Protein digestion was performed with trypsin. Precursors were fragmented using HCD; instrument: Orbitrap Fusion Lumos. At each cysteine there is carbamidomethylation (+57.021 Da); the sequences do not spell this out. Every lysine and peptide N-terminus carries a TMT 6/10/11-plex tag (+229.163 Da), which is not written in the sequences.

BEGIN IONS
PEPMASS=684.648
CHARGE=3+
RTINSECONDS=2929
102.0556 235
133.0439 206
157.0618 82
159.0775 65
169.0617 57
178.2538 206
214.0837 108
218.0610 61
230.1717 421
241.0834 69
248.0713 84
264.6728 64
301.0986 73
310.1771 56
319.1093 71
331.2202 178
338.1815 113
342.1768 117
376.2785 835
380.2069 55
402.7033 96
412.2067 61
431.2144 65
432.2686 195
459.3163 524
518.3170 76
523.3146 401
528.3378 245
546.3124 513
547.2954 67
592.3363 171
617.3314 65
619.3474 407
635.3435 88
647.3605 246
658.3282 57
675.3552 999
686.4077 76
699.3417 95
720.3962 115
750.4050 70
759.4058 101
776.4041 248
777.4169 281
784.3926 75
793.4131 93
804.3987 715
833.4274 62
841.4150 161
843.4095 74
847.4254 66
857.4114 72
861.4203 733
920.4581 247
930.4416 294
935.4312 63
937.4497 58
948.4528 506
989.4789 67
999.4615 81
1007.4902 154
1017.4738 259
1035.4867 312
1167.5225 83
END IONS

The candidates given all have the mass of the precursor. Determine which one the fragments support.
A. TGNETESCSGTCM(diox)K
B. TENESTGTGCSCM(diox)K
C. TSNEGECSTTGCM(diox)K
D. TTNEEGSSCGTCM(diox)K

D - TTNEEGSSCGTCM(diox)K. Match counts for b and y ions: 6 for A, 4 for B, 4 for C and 11 for D.

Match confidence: 0.90
Peaks accounted for: 102.06 (immonium E) | 133.04 (immonium C(cam)) | 159.08 (internal GT) | 218.06 (internal CG) | 230.17 (tag ion) | 248.07 (internal SC) | 301.10 (internal CGT-18) | 319.11 (internal CGT) | 331.22 (b1) | 376.28 (y1) | 432.27 (b2) | 518.32 (a3) | 546.31 (b3) | 647.36 (a4) | 658.33 (b4-17) | 675.36 (b4) | 699.34 (y3) | 776.40 (a5) | 804.40 (b5) | 833.43 (a6) | 843.41 (b6-18) | 857.41 (y5) | 861.42 (b6) | 920.46 (a7) | 930.44 (b7-18) | 948.45 (b7) | 1007.49 (a8) | 1017.47 (b8-18) | 1035.49 (b8)